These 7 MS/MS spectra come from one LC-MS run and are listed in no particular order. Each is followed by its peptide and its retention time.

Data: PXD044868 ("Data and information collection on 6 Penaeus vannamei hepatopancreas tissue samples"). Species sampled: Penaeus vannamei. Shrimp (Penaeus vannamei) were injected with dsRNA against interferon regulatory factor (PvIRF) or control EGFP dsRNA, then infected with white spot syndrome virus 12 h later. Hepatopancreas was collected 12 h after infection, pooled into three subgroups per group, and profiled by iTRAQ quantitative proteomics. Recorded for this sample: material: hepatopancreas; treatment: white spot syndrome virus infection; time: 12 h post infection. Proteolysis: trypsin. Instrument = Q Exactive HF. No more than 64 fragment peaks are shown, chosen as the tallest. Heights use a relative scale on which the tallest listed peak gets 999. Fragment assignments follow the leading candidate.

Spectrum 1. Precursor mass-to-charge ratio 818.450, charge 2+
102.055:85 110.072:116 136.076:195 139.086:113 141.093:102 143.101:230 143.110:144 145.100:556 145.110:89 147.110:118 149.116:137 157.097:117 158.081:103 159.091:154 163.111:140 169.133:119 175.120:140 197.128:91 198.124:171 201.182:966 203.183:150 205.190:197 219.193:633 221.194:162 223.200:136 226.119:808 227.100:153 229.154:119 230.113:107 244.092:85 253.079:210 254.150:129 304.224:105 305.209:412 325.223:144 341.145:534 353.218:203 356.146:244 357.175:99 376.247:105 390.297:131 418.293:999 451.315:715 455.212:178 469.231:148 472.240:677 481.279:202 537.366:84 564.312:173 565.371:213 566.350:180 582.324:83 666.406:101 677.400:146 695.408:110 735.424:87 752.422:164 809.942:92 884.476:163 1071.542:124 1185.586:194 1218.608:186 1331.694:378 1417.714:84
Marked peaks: y1 = 451.315 | y2 = 566.350 | y3 = 752.422 | y6 = 1071.542 | y7 = 1218.608 | b1 = 418.293 | b2 = 565.371 | b3 = 666.406 | b5 = 884.476 | b7 = 1185.586 | b4-18 = 735.424 | a1 = 390.297 | a2 = 537.366 | parent-17^2 = 809.942 | immonium W = 159.091 | cleaved tag = 305.209
Best hit: [+304.2054]-LFTSMWDK[+304.2054] - 0.99
Eluted at 52.5 min

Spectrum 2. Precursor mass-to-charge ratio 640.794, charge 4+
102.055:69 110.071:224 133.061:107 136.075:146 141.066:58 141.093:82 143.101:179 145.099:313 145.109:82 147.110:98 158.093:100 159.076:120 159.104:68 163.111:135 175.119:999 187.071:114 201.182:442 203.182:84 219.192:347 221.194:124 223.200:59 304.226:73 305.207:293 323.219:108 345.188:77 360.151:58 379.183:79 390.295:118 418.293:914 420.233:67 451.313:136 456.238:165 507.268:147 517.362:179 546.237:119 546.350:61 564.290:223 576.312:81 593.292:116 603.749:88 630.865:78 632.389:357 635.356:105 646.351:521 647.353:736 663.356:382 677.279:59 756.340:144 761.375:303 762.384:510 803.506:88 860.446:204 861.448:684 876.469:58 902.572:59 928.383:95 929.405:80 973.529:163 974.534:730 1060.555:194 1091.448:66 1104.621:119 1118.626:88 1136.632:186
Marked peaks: y1 = 175.119 | y4 = 456.238 | y5 = 593.292 | y6 = 756.340 | y8 = 928.383 | y9 = 1091.448 | y9^2 = 546.237 | y10^2 = 603.749 | y11^2 = 677.279 | b2 = 507.268 | b3 = 564.290 | b4 = 663.356 | y1-17 = 158.093 | immonium E = 102.055 | immonium H = 110.071 | immonium Y = 136.075
Best hit: [+304.2054]-SN[+0.9840]GVVTGEGTFDYGN[+0.9840]YHGSHR - 0.98
Eluted at 31.6 min

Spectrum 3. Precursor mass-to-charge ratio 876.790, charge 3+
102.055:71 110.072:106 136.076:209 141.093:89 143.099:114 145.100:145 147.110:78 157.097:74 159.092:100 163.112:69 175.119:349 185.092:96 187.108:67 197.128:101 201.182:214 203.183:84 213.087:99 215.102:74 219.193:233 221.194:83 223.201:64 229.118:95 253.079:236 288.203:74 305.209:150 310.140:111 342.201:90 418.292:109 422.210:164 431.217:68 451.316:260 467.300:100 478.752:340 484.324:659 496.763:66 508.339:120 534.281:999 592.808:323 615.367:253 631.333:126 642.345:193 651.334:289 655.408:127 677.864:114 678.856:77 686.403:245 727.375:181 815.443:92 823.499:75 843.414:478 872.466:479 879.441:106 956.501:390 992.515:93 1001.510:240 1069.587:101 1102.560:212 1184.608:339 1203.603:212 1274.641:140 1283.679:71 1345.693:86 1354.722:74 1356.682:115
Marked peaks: y1 = 175.119 | y2 = 288.203 | y4 = 484.324 | y5 = 615.367 | y6 = 686.403 | y7 = 815.443 | y8 = 872.466 | y9 = 1001.510 | y10 = 1102.560 | y11 = 1203.603 | y12 = 1274.641 | y13 = 1345.693 | b3 = 534.281 | b4 = 631.333 | b6 = 843.414 | b7 = 956.501 | b8 = 1069.587 | b9 = 1184.608 | b10 = 1283.679 | b11 = 1354.722 | y4-17 = 467.300 | int DP-28 = 185.092 | int DV-28 = 187.108 | int PV = 197.128 | int DP = 213.087 | int DV = 215.102 | int DL = 229.118 | int DPP = 310.140 | int DLL = 342.201 | int PPDLLD = 651.334 | immonium E = 102.055
Best hit: [+304.2054]-GGDPPDLLDVAATTEGEAMPVIR - 0.99
Eluted at 54.2 min

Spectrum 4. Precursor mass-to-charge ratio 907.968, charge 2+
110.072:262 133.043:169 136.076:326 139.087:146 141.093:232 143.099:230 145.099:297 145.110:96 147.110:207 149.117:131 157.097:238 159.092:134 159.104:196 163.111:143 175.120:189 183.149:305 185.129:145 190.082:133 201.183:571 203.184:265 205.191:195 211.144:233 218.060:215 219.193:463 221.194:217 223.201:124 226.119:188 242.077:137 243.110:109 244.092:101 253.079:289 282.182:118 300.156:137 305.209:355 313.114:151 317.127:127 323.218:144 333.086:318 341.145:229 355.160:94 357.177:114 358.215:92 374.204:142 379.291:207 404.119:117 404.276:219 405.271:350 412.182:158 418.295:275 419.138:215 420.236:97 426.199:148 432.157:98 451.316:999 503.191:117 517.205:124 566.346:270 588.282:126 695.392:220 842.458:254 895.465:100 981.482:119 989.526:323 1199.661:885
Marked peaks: y1 = 451.316 | y2 = 566.346 | y3 = 695.392 | y4 = 842.458 | y5 = 989.526 | y7 = 1199.661 | b2 = 185.129 | b3 = 300.156 | b4 = 357.177 | b5 = 517.205 | int ADG = 244.092 | int GC[+57.0215]V = 317.127 | int DGC[+57.0215] = 333.086 | int PIF = 358.215 | int DGC[+57.0215]V = 432.157 | immonium C(cam) = 133.043
Best hit: LADGC[+57.0215]VPIFFEDK[+304.2054] - 0.99
Eluted at 49.8 min

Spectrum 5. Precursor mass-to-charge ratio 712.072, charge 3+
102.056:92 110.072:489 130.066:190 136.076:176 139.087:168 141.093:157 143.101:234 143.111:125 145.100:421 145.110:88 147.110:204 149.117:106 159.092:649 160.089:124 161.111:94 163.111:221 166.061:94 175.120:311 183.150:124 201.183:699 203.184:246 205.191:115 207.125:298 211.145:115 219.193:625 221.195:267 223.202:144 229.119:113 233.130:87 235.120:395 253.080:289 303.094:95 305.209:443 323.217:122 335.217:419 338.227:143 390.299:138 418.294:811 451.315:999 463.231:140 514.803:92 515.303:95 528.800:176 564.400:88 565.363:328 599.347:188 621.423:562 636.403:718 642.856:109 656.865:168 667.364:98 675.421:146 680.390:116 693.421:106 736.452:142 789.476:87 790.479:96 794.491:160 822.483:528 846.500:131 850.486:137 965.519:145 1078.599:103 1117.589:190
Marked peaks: y1 = 451.315 | y2 = 564.400 | y3 = 621.423 | y4 = 736.452 | y5 = 850.486 | y6 = 965.519 | y7 = 1078.599 | y9^2 = 656.865 | b1 = 418.294 | b2 = 565.363 | b3 = 636.403 | b4 = 822.483 | b6^2 = 528.800 | b8^2 = 642.856 | a1 = 390.299 | a4 = 794.491 | int PH-28 = 207.125 | int LD = 229.119 | int PH = 235.120 | int PHLD = 463.231 | immonium H = 110.072 | immonium W = 159.092
Best hit: [+304.2054]-IFAWPHLDNN[+0.9840]GIK[+304.2054] - 0.99
Eluted at 52.2 min

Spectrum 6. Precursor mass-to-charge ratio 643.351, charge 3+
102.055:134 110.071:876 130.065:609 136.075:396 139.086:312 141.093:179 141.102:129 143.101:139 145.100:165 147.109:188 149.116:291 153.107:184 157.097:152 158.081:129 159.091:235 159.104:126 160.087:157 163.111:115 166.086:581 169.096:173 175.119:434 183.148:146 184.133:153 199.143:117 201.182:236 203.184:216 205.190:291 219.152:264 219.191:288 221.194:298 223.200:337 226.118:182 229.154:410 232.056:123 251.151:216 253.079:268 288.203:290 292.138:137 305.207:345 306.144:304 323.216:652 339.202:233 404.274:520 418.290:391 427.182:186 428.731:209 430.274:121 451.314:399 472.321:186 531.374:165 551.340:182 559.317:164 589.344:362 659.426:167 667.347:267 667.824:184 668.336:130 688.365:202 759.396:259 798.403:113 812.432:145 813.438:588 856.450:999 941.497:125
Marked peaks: y1 = 175.119 | y4 = 430.274 | y5 = 559.317 | y6 = 688.365 | y7 = 759.396 | y8 = 856.450 | y8^2 = 428.731 | b2 = 251.151 | b5 = 589.344 | b8-18 = 941.497 | int LPQ = 339.202 | int PAEE = 427.182 | immonium E = 102.055 | immonium H = 110.071 | immonium W = 159.091
Best hit: HLPQLPWSIPAEEIAAR - 0.99
Eluted at 52.9 min

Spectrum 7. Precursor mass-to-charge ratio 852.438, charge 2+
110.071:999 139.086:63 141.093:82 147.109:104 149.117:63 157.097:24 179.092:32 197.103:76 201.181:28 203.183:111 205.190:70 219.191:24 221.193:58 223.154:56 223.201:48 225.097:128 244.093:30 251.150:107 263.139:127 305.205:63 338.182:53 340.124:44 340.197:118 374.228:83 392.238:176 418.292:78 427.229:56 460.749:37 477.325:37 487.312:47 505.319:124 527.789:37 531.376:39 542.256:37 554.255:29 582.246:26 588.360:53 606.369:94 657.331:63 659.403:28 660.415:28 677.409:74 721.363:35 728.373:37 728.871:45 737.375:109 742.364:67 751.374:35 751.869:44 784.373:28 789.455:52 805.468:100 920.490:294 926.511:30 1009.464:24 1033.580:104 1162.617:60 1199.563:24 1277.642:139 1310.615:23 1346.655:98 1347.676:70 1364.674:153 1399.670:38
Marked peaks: y3 = 340.197 | y4 = 427.229 | y5 = 542.256 | y7 = 784.373 | y11 = 1199.563 | b1 = 392.238 | b2 = 505.319 | b3 = 606.369 | b4 = 677.409 | b5 = 805.468 | b6 = 920.490 | b7 = 1033.580 | b8 = 1162.617 | b9 = 1277.642 | b10 = 1364.674 | b11^2 = 751.374 | y9-18 = 1009.464 | b2-18 = 487.312 | b3-18 = 588.360 | b4-18 = 659.403 | b10-18 = 1346.655 | b10-17 = 1347.676 | b11-18^2 = 742.364 | a2 = 477.325 | int SH-28 = 197.103 | int HL-28 = 223.154 | int SH = 225.097 | int QD = 244.093 | int HL = 251.150 | int SHL = 338.182 | int DSH = 340.124 | immonium H = 110.071 | b11^2 13C = 751.869
Best hit: [+304.2054]-SITAQDIEDSHLA - 0.99
Eluted at 39.0 min